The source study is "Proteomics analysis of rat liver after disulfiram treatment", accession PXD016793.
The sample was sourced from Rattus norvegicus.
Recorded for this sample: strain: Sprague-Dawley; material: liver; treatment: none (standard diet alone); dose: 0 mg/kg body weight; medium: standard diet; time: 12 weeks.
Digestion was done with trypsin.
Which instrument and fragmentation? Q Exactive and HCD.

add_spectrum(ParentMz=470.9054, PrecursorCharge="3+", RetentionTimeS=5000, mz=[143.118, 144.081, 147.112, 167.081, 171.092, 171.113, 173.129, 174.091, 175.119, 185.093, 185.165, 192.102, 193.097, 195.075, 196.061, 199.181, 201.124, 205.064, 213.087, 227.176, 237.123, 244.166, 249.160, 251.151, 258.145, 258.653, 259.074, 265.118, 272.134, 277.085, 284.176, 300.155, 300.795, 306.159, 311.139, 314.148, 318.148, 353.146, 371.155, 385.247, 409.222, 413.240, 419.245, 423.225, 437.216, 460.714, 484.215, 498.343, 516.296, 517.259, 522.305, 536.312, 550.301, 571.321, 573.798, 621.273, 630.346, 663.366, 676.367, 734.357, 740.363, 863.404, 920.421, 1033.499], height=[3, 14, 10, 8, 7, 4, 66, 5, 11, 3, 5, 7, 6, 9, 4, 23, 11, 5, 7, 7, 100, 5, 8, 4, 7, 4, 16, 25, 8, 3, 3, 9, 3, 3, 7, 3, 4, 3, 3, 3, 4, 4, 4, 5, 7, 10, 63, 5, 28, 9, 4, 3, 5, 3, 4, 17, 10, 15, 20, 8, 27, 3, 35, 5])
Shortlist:
* TYIIGELHPDD(-h2o)R [favoured, 75%]
* TYIIGELHPD(-h2o)DR [outside chance, 10%]
Observed mass: 1409.694 Da
Ions assigned (first sequence):
int(IG-CO): 143.118
int(IG): 171.113
y1+: 175.119
int(PD-CO): 185.093
int(II-CO): 199.181
int(PD): 213.087
int(II): 227.176
a2+: 237.123
int(LH): 251.151
b2+: 265.118
y2+: 272.134
int(IGE): 300.155
y5++: 311.139
int(IIGE): 413.240
int(GELH): 437.216
y8++: 460.714
y4+: 484.215
y9++: 517.259
y10++: 573.798
y5+: 621.273
y6+: 734.357
y7+: 863.404
y8+: 920.421
y9+: 1033.499